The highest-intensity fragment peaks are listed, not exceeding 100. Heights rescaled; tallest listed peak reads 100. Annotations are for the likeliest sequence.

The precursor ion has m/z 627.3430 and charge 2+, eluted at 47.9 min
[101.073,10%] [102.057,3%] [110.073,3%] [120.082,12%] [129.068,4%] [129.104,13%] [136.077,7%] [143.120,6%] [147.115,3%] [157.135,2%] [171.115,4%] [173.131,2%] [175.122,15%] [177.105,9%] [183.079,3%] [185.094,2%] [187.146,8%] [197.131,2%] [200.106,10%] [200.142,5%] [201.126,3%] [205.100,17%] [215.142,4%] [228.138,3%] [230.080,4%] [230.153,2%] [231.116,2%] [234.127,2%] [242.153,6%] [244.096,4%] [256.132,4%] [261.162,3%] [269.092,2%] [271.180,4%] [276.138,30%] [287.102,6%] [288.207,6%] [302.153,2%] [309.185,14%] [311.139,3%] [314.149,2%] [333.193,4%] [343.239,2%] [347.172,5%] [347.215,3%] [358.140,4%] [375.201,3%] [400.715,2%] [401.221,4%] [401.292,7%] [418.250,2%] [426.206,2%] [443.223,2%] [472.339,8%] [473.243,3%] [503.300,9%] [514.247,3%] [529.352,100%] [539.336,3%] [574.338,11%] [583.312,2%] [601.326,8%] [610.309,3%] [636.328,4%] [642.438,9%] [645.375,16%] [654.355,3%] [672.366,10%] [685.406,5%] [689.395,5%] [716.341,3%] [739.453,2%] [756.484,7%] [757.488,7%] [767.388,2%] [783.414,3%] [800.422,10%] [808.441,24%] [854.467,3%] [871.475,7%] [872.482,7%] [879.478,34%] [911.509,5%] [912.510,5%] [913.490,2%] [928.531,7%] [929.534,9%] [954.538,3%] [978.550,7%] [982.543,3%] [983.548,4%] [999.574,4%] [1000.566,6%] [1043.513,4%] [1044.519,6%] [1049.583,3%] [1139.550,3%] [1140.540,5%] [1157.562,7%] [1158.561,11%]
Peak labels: [(120.082, "imm(F)"), (136.077, "imm(Y)"), (175.122, "y1"), (177.105, "a2"), (200.106, "internal AAG"), (205.100, "b2"), (228.138, "internal GIG"), (242.153, "internal AVA"), (276.138, "b3"), (333.193, "y3"), (503.300, "y5"), (574.338, "y6"), (645.375, "y7"), (808.441, "y8"), (879.478, "y9"), (978.550, "y10"), (1049.583, "y11")]
Call: GFAVAYAAGIGTR
Confidence: high, 99%
Formula: C57H88N16O16
Share of listed intensity explained: 31%
Order not shown by the fragments: G1-F2, G9-I10, G11-T12

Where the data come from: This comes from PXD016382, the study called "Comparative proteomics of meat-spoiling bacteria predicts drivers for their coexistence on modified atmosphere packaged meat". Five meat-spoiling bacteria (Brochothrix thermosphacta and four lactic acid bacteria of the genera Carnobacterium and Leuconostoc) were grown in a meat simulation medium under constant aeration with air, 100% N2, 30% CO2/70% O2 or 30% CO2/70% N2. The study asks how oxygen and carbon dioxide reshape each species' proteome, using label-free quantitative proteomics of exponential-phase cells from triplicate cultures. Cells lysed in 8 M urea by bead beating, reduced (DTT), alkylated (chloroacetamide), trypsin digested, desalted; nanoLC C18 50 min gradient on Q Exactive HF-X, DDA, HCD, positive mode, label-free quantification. Cleavage enzyme: trypsin. MS instrument: Q Exactive HF-X | fragmentation: HCD.